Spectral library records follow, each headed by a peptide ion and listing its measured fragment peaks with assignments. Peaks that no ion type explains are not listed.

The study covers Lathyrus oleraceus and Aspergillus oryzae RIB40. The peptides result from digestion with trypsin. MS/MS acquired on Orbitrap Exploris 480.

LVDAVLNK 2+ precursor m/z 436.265
```
129.101 (18%) = y1-H2O
130.086 (6%) = y1-NH3
147.114 (11%) = y1
185.165 (100%) = a2
213.159 (26%) = b2
244.132 (5%) = y2-NH3
261.156 (35%) = y2
286.140 (28%) = int(VDA)
357.210 (4%) = y3-NH3
374.242 (19%) = y3
399.223 (9%) = b4
473.308 (4%) = y4
544.348 (12%) = y5
659.376 (59%) = y6
758.446 (19%) = y7
```
How sure: almost certain

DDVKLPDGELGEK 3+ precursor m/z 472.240
```
129.102 (100%) = y1-H2O
130.087 (24%) = y1-NH3
147.113 (39%) = y1
203.065 (19%) = a2
231.061 (18%) = b2
333.178 (26%) = y3
422.709 (15%) = y8++
446.263 (30%) = y4
571.309 (17%) = b5
632.326 (21%) = y6
747.354 (21%) = y7
844.409 (58%) = y8
957.499 (14%) = y9
```
How sure: almost certain